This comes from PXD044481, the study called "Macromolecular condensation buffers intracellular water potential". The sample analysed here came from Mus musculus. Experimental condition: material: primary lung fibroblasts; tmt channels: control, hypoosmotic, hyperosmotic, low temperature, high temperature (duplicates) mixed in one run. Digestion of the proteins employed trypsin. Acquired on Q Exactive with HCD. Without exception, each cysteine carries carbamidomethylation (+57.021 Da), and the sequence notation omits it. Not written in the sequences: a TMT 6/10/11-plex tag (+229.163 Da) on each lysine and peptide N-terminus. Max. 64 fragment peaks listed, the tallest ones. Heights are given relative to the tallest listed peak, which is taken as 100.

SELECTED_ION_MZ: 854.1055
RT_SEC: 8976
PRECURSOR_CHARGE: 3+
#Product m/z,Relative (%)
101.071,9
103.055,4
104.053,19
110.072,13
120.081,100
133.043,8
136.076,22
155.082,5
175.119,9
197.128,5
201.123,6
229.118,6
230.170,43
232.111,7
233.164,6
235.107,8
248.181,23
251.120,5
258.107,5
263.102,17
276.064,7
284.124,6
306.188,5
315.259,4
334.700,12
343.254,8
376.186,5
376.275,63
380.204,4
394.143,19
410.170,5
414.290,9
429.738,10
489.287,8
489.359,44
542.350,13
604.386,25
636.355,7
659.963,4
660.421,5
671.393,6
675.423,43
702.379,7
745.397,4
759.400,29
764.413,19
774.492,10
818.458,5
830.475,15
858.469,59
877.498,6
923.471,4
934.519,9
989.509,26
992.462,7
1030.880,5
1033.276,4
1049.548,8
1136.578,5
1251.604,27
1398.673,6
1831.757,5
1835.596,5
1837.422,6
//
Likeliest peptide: LAQCGVMFDFLDCVADLK (prob. 0.99)
Modified residues: only the fixed ones; Molecular formula: C108[13C]8H184N24[15N]2O32S3; Error: +0.2 ppm; Explained intensity: 73%; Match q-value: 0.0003; From protein: Serine/threonine-protein phosphatase 2A 56 kDa regulatory subunit beta isoform (Ppp2r5b, Q6PD28); Organism: Mus musculus; Order not fixed by the main ion series: none
What each peak is: imm. F = 120.08 | y_1+ = 376.28 | b_6+ = 858.47 | y_2+ = 489.36 | y_4+ = 675.42 | whole tag = 230.17 | b_5+ = 759.40 | b_9+ = 1251.60 | b_7+ = 989.51 | y_3+ = 604.39 | int MFD = 394.14 | imm. M = 104.05 | int FD = 263.10 | a_6+ = 830.48 | b_3+ = 542.35 | y_5+ = 774.49 | y_6+ = 934.52 | b_2+ = 414.29 | imm. Q = 101.07 | imm. C(cam) = 133.04 | int FD-CO = 235.11 | b_1+ = 343.25 | y_7+ = 1049.55 | b_4+ = 702.38 | int DC = 276.06 | int LD = 229.12 | b_10+ = 1398.67 | int LD-CO = 201.12 | b_8+ = 1136.58 | int FDF = 410.17 | int DFL = 376.19 | a_1+ = 315.26